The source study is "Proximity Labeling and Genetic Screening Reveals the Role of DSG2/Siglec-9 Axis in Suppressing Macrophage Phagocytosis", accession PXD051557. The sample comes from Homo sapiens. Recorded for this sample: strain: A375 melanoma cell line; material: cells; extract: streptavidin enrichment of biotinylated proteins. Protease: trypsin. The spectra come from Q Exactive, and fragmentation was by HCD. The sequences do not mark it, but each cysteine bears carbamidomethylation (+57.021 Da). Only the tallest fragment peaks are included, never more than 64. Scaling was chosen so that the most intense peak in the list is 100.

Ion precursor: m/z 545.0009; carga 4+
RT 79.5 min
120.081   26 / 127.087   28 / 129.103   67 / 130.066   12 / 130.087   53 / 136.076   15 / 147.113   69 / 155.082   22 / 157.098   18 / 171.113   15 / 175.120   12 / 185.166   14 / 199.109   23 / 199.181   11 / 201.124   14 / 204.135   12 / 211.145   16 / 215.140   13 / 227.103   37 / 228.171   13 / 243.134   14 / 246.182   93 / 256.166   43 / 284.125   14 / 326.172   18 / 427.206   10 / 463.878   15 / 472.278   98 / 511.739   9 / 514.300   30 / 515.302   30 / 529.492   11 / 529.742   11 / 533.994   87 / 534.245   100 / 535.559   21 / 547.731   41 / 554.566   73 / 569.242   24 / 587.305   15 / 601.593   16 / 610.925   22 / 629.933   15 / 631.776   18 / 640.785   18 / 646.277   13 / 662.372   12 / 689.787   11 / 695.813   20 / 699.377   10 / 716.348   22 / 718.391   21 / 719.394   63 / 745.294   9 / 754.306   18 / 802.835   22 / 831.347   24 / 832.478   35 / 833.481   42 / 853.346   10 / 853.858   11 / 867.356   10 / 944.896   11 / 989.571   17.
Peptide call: TPEVTCVVVDVSHEDPEVK + a calcium ion in place of two protons (+37.947 Da) (site open), 90%
Neutral mass: 2175.974 Da
Assigned peaks: 129.10 -> y1-H2O; 130.09 -> y1-NH3; 147.11 -> y1; 171.11 -> a2; 199.11 -> b2; 228.17 -> y2-H2O; 246.18 -> y2; 326.17 -> internal PEV; 427.21 -> y7 2+; 472.28 -> y4; 587.31 -> y5; 646.28 -> y11 2+; 695.81 -> y12 2+; 716.35 -> y6